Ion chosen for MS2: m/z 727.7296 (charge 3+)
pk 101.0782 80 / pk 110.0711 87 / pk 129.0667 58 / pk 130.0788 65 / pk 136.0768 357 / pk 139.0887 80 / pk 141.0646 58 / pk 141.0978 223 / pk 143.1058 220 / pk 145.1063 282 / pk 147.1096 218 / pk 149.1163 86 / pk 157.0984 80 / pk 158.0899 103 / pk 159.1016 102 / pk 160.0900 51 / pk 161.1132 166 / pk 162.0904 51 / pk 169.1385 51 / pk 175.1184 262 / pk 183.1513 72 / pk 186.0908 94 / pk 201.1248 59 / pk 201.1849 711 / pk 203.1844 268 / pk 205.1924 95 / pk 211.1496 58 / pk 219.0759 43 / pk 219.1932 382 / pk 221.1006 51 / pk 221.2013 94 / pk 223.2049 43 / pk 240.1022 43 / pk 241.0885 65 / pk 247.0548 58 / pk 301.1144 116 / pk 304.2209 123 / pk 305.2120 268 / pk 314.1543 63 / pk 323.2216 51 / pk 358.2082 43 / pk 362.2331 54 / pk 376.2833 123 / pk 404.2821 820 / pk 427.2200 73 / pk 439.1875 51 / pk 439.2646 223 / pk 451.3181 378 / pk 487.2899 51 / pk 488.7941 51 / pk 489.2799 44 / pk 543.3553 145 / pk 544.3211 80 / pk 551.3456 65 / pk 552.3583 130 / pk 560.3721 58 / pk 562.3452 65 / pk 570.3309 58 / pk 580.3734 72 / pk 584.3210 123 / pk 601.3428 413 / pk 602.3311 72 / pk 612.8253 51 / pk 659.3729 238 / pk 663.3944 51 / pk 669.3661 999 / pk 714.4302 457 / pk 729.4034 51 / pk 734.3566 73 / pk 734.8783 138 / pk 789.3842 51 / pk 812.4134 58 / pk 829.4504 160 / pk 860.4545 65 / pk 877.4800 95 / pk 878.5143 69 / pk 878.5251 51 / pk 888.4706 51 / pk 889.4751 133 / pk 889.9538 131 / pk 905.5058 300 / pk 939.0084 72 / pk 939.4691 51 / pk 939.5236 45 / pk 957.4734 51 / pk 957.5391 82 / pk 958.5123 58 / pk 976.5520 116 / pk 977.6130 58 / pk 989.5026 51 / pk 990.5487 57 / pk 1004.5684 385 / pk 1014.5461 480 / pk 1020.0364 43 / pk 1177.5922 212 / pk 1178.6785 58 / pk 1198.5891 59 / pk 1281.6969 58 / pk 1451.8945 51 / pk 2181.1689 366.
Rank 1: (+304.21)-VRPC(+45.99)VVYGGADIGQQIR
Confidence: 90%
Alternative assignments: n/a
Theoretical neutral mass: 2180.1501 Da | Error: +7.7 ppm | Intensity explained: 38% | Backbone bonds with an ion: 12 of 16 | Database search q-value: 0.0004 | Observed mass: 2180.167 Da | Order not fixed by the main ion series: P3-V5, Q14-I16
Fragment matches: immonium Y 136.08 | y1-17 158.09 | y1 175.12 | internal GGAD 301.11 | whole tag 305.21 | a1 376.28 | b1 404.28 | b2-17 543.36 | y4 544.32 | b2 560.37 | b7^2+ 584.32 | y5 601.34 | b8^2+ 612.83 | y6 714.43 | y7-17 812.41 | y7 829.45 | b5-17 888.47 | b5 905.51 | b6 1004.57 | y10 1014.55 | y11 1177.59 | b9 1281.70 | p 2181.17

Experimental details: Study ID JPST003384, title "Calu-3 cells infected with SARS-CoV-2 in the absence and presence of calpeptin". The sample under study is from Homo sapiens. The sample: strain: Calu-3; material: cells. Protease: trypsin. Acquired on TripleTOF 5600.